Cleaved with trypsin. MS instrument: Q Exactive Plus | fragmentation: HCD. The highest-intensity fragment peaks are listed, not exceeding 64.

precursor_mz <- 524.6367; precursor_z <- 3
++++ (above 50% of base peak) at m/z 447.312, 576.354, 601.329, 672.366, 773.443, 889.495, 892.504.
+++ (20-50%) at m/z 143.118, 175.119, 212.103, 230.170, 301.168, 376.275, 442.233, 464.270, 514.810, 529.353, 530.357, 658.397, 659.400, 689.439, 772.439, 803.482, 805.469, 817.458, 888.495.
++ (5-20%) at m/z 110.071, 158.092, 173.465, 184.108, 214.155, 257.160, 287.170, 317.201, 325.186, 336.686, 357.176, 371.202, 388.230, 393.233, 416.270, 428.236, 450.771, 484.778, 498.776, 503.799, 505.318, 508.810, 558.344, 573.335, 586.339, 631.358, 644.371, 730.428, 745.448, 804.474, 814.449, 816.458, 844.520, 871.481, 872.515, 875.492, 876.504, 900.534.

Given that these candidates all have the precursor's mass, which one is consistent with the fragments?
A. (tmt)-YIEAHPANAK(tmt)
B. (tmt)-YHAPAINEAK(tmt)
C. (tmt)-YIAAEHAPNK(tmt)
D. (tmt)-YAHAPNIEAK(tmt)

D
b and y ion matches: 3 for A, 8 for B, 3 for C and 15 for D.

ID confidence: 0.99
Fragment assignments:
576.354 → y(3)
672.366 → b(4)
601.329 → b(3)
447.312 → y(2)
301.168 → b(3)²⁺
464.270 → b(2)
689.439 → y(4)
212.103 → PN internal
230.170 → whole tag
376.275 → y(1)
442.233 → b(6)²⁺
803.482 → y(5)
336.686 → b(4)²⁺
900.534 → y(6)
357.176 → NIE internal
573.335 → a(3)
110.071 → imm(H)
450.771 → y(6)²⁺
558.344 → y(3)-H2O
644.371 → a(4)
393.233 → b(1)
325.186 → PNI internal
498.776 → b(7)²⁺
184.108 → PN-CO internal
Likely also present: (tmt)-SVIENVR [z=2] - y(1) 175.119, y(3) 388.230, b(2) 416.270, b(3) 529.353, b(4) 658.397, b(5) 772.439